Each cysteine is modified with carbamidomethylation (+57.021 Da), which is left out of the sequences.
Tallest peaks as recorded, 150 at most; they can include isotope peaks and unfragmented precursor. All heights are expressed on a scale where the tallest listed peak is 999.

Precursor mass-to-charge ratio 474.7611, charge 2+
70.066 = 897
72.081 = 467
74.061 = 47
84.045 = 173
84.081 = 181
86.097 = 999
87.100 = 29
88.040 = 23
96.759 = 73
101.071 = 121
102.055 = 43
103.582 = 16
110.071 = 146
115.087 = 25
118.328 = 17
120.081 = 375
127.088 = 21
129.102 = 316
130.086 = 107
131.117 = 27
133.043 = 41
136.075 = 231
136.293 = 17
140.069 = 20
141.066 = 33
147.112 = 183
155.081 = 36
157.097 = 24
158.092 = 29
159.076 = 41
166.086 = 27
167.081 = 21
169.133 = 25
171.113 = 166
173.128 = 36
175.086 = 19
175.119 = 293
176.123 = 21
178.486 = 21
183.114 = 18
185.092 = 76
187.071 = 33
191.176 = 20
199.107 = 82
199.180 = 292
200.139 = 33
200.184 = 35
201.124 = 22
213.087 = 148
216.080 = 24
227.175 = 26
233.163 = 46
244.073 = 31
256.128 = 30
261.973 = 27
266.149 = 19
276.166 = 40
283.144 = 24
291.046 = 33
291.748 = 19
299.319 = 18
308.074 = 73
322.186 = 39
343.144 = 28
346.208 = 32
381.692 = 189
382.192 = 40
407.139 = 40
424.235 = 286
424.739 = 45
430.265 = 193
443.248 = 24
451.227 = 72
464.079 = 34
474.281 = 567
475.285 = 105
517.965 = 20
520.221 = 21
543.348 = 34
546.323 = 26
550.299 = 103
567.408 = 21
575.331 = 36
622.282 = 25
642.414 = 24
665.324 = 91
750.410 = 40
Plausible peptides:
1) TPGFSIAQK	98%
Mods: none | Molecular formula: C43H69N11O13 | Calculated monoisotopic mass: 947.5076 Da | Precursor error: +0.0 ppm | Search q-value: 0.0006 | Source protein: Isovaleryl-CoA dehydrogenase, mitochondrial (TRIADDRAFT_58314, B3S1J6) | Neutral mass: 947.508 Da | Order taken from the database: S5-I6, A7-Q8
Assignments:
m/z 70.07: Imm-P
m/z 74.06: a1
m/z 84.05: Imm-Q-NH3
m/z 84.08: Imm-K-NH3
m/z 86.10: Imm-L/I
m/z 87.10: Imm-L/I M+1
m/z 101.07: Imm-Q
m/z 120.08: Imm-F
m/z 129.10: y1-H2O
m/z 130.09: y1-NH3
m/z 147.11: y1
m/z 155.08: PG internal
m/z 171.11: a2
m/z 173.13: SI-CO internal
m/z 199.11: b2
m/z 201.12: SI internal
m/z 256.13: b3
m/z 346.21: y3
m/z 424.24: y8(2+)
m/z 424.74: y8(2+) M+1
m/z 546.32: y5
m/z 750.41: y7

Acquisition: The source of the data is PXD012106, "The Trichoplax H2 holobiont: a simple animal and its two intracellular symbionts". The biological source of the sample is Trichoplax sp. H2. Digest: trypsin. Mass spectrometer Q Exactive, fragmentation HCD.